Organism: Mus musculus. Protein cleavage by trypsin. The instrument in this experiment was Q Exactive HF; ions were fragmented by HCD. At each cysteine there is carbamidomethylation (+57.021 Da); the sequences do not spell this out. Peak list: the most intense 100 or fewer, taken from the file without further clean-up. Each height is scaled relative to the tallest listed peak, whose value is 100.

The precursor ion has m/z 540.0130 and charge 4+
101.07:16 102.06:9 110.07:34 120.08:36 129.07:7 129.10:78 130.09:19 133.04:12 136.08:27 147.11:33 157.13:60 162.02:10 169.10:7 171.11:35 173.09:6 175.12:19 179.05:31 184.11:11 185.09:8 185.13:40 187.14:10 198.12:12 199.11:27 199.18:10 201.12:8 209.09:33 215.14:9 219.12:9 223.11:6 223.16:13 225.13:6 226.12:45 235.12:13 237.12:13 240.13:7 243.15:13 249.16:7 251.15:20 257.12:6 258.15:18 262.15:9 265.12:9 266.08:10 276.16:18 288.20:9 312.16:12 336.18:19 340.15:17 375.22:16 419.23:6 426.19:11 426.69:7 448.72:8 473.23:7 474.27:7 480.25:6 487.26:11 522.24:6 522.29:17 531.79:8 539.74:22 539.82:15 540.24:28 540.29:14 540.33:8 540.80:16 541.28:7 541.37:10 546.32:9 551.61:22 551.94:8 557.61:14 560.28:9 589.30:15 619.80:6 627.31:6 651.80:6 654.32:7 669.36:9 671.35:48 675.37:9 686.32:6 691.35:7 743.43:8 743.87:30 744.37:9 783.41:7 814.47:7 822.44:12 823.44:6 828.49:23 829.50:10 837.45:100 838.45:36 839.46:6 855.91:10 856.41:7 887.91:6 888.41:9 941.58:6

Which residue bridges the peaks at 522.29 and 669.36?
The two peaks differ by 147.07; this matches phenylalanine (F), residue mass 147.07.

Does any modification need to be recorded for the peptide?
Yes, the peptide has oxidation on M11 and oxidation on M12.

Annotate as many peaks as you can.
147.11,y1 +K
276.16,y2 +E
375.22,y3 +V
522.29,y4 +F
669.36,y5 +F
783.41,y6 +N
651.80,y10(2+)
887.91,y14(2+)
185.13,b2 +IA
129.10,y1-18
130.09,y1-17
258.15,y2-18
619.80,y10-64(2+)
855.91,y14-64(2+)
157.13,a2
473.23,internal TPHH
101.07,imm. Q
102.06,imm. E
110.07,imm. H
120.08,imm. F
856.41,y14-64(2+)+i
888.41,y14(2+)+i

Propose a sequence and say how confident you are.
IAPTPHHTPQM[Oxidation]M[Oxidation]NFFVEK
Posterior probability: 99%

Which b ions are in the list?
b2.

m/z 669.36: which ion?
The ion y5 accounts for m/z 669.36: the last 5 residues (FFVEK), charge 1+.

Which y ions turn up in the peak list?
y1, y2, y3, y4, y5, y6, y10 and y14.